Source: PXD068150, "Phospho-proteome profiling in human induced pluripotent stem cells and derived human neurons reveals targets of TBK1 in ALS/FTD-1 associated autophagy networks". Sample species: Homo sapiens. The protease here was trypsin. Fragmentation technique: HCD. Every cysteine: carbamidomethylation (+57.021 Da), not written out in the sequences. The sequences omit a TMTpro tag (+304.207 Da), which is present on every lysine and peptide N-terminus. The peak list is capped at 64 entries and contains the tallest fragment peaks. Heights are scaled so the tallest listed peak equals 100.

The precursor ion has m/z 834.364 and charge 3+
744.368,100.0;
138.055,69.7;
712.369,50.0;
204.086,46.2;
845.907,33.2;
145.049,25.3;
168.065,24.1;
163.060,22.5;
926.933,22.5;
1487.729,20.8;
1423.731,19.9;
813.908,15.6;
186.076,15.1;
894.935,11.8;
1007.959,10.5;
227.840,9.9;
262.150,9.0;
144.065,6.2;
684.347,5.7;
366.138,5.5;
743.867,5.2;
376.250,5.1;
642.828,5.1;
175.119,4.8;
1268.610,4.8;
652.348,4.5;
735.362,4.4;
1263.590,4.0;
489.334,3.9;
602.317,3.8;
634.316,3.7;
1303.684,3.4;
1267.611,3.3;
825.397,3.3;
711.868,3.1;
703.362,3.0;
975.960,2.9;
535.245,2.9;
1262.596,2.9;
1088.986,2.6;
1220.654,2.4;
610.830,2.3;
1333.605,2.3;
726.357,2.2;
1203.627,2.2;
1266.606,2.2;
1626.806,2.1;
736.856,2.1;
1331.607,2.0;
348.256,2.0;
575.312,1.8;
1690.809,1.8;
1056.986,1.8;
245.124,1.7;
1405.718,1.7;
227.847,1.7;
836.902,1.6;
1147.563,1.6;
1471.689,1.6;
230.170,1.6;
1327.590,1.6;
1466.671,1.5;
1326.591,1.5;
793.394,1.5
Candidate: ALM(+15.99)N(+1216.42)GSESR (confidence 90%)
PTMs: oxidation on M3 and an N-glycan of composition HexNAc2Hex5 on N4
Formula: C91[13C]7H166N16[15N]2O54S
Calculated monoisotopic mass: 2500.0693 Da
Species: Homo sapiens
Observed mass: 2500.070 Da
Matched peaks:
m/z 744.37: Y1²⁺
m/z 138.06: HexNAc fragment oxonium
m/z 204.09: HexNAc oxonium
m/z 845.91: Y2²⁺
m/z 168.07: HexNAc-2H2O oxonium
m/z 926.93: Y3²⁺
m/z 1487.73: Y1
m/z 186.08: HexNAc-H2O oxonium
m/z 1007.96: Y4²⁺
m/z 262.15: y2
m/z 144.07: HexNAc fragment oxonium
m/z 366.14: HexHexNAc oxonium
m/z 376.25: b1
m/z 642.83: Y0²⁺
m/z 175.12: y1
m/z 489.33: b2
m/z 535.25: y5
m/z 1088.99: Y5²⁺
m/z 348.26: a1
m/z 1690.81: Y2
m/z 245.12: y2-NH3